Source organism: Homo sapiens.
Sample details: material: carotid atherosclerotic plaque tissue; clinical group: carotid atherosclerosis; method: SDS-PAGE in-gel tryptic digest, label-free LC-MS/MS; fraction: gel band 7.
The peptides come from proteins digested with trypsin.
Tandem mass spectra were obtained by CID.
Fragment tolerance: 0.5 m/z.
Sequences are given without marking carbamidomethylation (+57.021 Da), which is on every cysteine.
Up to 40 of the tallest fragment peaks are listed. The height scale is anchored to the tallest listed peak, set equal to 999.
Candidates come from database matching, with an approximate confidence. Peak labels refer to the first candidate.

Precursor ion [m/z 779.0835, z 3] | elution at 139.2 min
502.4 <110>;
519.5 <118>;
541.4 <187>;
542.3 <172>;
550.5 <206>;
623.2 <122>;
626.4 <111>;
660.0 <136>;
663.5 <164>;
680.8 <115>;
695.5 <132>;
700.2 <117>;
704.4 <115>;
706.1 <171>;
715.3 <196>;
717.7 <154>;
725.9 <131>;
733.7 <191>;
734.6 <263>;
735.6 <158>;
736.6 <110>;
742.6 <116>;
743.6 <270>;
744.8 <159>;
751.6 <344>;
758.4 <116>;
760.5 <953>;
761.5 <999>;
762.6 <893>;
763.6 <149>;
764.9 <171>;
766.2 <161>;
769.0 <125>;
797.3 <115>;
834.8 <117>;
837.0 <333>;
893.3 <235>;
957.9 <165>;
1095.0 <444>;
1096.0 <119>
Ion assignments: y4 at 550.5, b6 at 626.4, y12 2+ or b12 2+ at 660.0, y5 at 663.5, b13 2+ at 695.5, y13 2+ at 717.7, b14 2+ at 751.6, b16 2+ at 837.0, b18 2+ at 957.9, b20 2+ at 1095.0
Candidates: {"AIEALKEFN(deam)EDGALAVLQQFK": 0.65, "AIEALKEFNEDGALAVLQQFK picked at isotope +1": 0.10, "anything else": 0.25}
Deamidation and a 13C precursor both add about 1 Da.